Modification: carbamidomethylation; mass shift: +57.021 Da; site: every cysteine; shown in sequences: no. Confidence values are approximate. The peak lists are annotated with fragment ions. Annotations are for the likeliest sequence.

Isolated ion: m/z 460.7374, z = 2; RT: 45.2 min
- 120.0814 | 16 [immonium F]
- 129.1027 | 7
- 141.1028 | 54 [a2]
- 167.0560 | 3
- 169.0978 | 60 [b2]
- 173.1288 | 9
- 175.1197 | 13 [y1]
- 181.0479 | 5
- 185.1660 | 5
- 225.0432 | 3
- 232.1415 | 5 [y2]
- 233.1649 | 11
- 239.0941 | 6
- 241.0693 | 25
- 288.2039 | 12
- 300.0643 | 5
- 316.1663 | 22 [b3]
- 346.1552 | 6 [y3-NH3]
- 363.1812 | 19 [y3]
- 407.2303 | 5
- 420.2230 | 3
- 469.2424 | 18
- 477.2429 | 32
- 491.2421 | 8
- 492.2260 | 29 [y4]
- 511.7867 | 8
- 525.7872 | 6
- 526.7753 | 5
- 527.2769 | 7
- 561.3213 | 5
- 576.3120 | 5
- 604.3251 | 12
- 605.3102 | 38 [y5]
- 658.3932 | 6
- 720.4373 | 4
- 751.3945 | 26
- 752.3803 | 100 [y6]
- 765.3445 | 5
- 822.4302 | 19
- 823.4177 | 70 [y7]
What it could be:
1. PAFIQ(+0.98)MGR 99%
PTMs: deamidation on Q5 | Monoisotopic mass: 919.4586 Da | Mass error: +1.8 ppm | Explained intensity: 62% | Bonds covered: 7 of 7 | Protein: Pantothenate kinase 2, mitochondrial (PANK2, Q9BZ23) | Protein positions: 293-300 | Protein's organism: Homo sapiens | Order taken from the database: none

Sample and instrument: The biological material was derived from Homo sapiens. Precursors were fragmented using HCD.